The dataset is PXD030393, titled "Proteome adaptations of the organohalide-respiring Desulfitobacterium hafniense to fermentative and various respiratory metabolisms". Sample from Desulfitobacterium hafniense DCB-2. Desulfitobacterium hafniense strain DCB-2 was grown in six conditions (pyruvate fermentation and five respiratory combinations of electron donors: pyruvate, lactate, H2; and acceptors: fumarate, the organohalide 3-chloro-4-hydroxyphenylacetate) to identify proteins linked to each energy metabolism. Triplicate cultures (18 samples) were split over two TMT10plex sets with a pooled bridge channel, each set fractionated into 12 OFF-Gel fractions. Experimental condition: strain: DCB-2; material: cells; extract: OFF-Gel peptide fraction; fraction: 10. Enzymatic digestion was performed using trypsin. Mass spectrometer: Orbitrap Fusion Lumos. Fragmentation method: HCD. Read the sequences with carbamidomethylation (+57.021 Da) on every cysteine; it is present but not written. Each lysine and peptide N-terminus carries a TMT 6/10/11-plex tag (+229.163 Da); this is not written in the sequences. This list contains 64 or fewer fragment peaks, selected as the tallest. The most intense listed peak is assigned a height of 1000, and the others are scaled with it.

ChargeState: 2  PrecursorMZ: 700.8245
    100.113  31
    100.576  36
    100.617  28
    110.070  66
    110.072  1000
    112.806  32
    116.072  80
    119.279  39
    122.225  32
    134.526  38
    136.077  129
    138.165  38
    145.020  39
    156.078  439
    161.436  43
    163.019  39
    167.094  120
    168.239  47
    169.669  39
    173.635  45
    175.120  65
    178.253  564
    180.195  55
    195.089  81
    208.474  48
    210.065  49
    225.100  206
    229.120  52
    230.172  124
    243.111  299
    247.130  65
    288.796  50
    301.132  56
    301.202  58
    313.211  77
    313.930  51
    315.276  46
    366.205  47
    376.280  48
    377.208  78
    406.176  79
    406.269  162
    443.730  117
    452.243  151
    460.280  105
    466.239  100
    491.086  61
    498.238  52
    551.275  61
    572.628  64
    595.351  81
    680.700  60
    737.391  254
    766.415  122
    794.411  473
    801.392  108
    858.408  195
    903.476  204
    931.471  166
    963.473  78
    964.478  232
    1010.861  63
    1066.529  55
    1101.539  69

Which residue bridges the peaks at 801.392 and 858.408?
The gap is 57.016, which matches glycine (G), residue mass 57.021.

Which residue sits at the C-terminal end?
The residue is histidine (H).

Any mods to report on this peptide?
Yes. The peptide carries the following: oxidation on M1.

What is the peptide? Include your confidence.
M[Oxidation]FYNGHYSH (very high)

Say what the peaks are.
Imm-H at 110.072, Imm-Y at 136.077, y1 at 156.078, y2-H2O at 225.100, cleaved tag at 230.172, y2 at 243.111, b1 at 377.208, y3 at 406.176, b2-CH4SO at 460.280, b6++ at 498.238, b4-CH4SO at 737.391, b5-CH4SO at 794.411, b4 at 801.392, b5 at 858.408, b6-CH4SO at 931.471

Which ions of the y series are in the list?
y1, y2 and y3.